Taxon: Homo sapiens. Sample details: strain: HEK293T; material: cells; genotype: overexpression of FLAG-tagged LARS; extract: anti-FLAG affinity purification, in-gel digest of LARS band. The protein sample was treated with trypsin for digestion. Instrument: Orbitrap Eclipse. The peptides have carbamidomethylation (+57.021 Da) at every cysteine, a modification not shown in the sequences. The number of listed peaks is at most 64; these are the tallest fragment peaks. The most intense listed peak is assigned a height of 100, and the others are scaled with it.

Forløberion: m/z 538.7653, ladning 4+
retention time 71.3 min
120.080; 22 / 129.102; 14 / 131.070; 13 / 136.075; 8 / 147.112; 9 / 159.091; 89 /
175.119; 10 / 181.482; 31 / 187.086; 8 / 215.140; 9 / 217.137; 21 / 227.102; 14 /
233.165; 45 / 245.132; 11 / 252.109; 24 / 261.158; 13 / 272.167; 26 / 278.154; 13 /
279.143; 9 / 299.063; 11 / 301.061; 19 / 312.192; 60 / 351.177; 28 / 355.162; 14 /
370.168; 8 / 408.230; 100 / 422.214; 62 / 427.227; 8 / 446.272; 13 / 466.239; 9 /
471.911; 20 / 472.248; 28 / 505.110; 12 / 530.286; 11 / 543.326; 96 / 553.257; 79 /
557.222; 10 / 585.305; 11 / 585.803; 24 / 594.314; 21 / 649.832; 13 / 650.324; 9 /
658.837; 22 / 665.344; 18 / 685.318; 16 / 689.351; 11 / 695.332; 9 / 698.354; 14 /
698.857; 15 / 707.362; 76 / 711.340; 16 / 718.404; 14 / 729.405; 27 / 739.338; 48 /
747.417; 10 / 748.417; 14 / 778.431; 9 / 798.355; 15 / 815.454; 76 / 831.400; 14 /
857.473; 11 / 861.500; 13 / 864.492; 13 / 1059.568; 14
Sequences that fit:
* NHVAMWPEQSDKWPTAVR, probability 0.99
PTMs: none
Error: +0.0 ppm
Backbone bonds with an ion: 12 of 17
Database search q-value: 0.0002
Protein: Leucine--tRNA ligase, cytoplasmic (LARS1, Q9P2J5)
Taxon: Homo sapiens
Cleavage: one end was not made by the enzyme
Stretches of unproven order: N1-H2, S10-K12, T15-V17
Labelled peaks: 175.12 -> y1, 446.27 -> y4, 543.33 -> y5, 272.17 -> y5^2, 729.41 -> y6, 1059.57 -> y9, 530.29 -> y9^2, 594.31 -> y10^2, 658.84 -> y11^2, 707.36 -> y12^2, 471.91 -> y12^3, 252.11 -> b2, 351.18 -> b3, 422.21 -> b4, 553.26 -> b5, 739.34 -> b6, 370.17 -> b6^2, 585.31 -> y10-18^2, 585.80 -> y10-17^2, 649.83 -> y11-18^2, 650.32 -> y11-17^2, 698.35 -> y12-18^2, 698.86 -> y12-17^2, 711.34 -> a6, 227.10 -> int. PE, 355.16 -> int. PEQ, 557.22 -> int. PEQSD, 685.32 -> int. PEQSDK, 159.09 -> immonium W, 472.25 -> y12^3+i